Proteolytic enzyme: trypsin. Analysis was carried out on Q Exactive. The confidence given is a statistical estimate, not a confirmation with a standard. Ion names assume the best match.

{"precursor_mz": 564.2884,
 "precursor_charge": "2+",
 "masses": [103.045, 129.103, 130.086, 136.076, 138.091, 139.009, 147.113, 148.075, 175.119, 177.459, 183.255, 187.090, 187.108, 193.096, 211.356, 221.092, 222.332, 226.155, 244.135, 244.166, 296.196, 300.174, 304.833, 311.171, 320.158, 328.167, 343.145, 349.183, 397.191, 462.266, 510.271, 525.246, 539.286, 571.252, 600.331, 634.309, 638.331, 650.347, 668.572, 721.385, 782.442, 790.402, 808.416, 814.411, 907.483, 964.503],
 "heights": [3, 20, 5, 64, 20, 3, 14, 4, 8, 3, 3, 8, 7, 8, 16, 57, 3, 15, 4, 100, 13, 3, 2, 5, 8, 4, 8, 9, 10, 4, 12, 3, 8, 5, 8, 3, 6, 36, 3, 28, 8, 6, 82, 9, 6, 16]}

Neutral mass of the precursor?
Subtract 1.00728 from the m/z and multiply the result by 2: 1126.562 Da.

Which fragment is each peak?
y1 +R at 175.119, y3 +SS at 349.183, y4 +I at 462.266, y6 +ST at 650.347, y7 +A at 721.385, y8 +S at 808.416, y9 +V at 907.483, y10 +G at 964.503, b2 +YG at 221.092, b3 +V at 320.158, y8-H2O at 790.402, a2 at 193.096, int. VS at 187.108, imm Y at 136.076

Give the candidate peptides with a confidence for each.
* YGVSASTISSR (0.99)

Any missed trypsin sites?
The peptide contains none.

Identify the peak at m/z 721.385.
The peak at m/z 721.385 is y7: the last 7 residues (ASTISSR), charge 1+.

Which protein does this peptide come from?
Uncharacterized protein YccF (yccF, O34478), residues 327 to 337.